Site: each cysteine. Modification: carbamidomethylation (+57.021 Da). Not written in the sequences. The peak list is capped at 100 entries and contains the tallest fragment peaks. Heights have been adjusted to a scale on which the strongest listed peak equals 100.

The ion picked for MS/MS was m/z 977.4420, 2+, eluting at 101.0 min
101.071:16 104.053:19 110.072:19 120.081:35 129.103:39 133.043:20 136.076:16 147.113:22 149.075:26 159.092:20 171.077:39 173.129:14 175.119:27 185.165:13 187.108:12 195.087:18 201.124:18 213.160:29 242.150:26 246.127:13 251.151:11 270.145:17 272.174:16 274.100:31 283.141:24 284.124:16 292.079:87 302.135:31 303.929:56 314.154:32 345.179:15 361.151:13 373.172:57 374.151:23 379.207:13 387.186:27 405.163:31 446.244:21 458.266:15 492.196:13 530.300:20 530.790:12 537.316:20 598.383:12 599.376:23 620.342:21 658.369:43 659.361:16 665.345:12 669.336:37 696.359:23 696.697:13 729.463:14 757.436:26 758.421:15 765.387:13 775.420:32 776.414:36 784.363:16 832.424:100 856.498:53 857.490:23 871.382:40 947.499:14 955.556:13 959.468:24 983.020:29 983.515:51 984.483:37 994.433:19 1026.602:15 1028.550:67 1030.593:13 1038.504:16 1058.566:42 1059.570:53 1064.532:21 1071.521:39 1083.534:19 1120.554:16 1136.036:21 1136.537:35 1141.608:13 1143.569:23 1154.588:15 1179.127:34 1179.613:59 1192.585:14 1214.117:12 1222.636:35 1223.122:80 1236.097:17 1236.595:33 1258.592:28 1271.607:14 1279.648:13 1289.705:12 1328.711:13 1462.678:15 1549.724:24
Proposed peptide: MCISGFDDPVPDLCSLK (99%)
PTMs: only the fixed ones
Mass error: +0.6 ppm
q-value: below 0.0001
Protein match: tRNA-splicing endonuclease subunit Sen54 (Tsen54, Q8C2A2)
Protein positions: 472-488
Neutral mass: 1952.869 Da
Stretches of unproven order: M1-C2, G5-F6, P9-V10, P11-D12, L13-L16
Fragment ions:
m/z 104.053: imm(M)
m/z 120.081: imm(F)
m/z 129.103: y1-H2O
m/z 133.043: imm(C(cam))
m/z 147.113: y1
m/z 292.079: b2
m/z 405.163: b3
m/z 492.196: b4
m/z 620.342: y5
m/z 832.424: y7
m/z 1028.550: y9
m/z 1143.569: y10
m/z 1258.592: y11
m/z 1462.678: y13
m/z 1549.724: y14

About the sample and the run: Taxon: Mus musculus. Sample conditions: genotype: wild type; health: healthy. Digestion enzyme: trypsin. Spectra from Q Exactive HF-X, fragmentation method HCD.